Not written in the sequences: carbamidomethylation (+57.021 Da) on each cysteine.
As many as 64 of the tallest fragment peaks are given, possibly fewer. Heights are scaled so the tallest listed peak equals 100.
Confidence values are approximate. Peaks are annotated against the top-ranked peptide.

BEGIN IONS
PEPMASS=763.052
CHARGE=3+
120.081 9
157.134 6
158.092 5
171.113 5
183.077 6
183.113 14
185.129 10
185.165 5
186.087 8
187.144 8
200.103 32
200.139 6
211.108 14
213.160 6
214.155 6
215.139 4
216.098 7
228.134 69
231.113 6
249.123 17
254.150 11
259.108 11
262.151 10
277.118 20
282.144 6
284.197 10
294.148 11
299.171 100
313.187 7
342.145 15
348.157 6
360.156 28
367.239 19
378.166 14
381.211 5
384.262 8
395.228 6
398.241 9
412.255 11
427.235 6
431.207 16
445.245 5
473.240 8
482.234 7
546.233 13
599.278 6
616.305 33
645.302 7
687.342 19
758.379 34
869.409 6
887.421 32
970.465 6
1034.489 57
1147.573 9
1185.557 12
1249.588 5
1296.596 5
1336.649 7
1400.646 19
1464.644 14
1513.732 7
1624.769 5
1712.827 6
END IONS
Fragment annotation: 294.148 (y2), 431.207 (y3), 546.233 (y4), 645.302 (y5), 758.379 (y6), 887.421 (y7), 1464.644 (y12), 687.342 (y18(3+)), 228.134 (b2), 299.171 (b3), 412.255 (b4), 277.118 (y2-NH3), 482.234 (y4-CH4SO), 970.465 (y8-CH4SO), 1185.557 (y10-CH4SO), 1400.646 (y12-CH4SO), 1513.732 (y13-CH4SO), 1712.827 (y15-CH4SO), 211.108 (b2-NH3), 282.144 (b3-NH3), 395.228 (b4-NH3), 200.139 (a2), 384.262 (a4), 157.134 (internal AL-CO), 158.092 (internal NA-CO), 171.113 (internal VA), 185.129 (internal AL), 185.165 (internal LV-CO), 186.087 (internal NA), 200.103 (internal AQ), 213.160 (internal LV), 216.098 (internal SQ), 284.197 (internal ALV), 313.187 (internal AQI), 398.241 (internal NALV)
Peptide candidates: {"LNALVAQISQSQM[Oxidation]ELVDHM[Oxidation]K": "99%"}
Elemental formula: C96H163N27O33S2
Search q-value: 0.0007
Observed mass: 2286.134 Da
Order taken from the database: L1-N2, V5-I8, S9-M13, M19-K20

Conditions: Organisms in this study: Spodoptera frugiperda and Trichoplusia ni. Sample conditions: strain: Sf21; material: cells; extract: tryptic peptides, high pH reversed-phase prefractionated; method: MaxQuant Andromeda peak list, HCD FTMS. The digesting enzyme was trypsin. Peaks come from MaxQuant's processed lists, in which most multiply charged fragments are given as 1+.